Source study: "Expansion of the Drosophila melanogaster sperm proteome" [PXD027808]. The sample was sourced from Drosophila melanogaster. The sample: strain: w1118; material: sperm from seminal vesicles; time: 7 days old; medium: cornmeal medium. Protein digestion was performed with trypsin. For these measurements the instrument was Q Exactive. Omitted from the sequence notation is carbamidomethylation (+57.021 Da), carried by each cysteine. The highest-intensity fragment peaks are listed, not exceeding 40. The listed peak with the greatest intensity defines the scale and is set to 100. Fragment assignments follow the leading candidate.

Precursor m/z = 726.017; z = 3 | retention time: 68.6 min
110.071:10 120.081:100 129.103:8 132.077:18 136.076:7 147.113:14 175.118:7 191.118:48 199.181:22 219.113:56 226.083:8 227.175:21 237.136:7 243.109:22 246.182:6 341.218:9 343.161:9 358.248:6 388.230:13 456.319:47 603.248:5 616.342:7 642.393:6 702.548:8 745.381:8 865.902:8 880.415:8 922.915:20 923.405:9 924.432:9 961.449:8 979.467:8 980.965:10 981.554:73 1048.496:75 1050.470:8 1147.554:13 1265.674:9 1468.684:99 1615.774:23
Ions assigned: 110.071 is immonium H, 120.081 is immonium F, 175.118 is y1, 191.118 is a2, 219.113 is b2, 237.136 is internal HV, 343.161 is internal LND, 388.230 is y3, 616.342 is y5, 745.381 is y6, 865.902 is y15(2+), 922.915 is y16(2+), 961.449 is y8, 979.467 is y17(2+), 1048.496 is y9, 1147.554 is y10, 1468.684 is y13, 1615.774 is y14
Rank 1: FALNDFPSHVSSEEIDNVR
ID confidence: firm, 99%
Molecular formula: C95H142N26O33; Backbone bonds with an ion: 12 of 18; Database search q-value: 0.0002; Order not shown by the fragments: F1-A2, P7-H9, S12-E13, I15-D16, N17-V18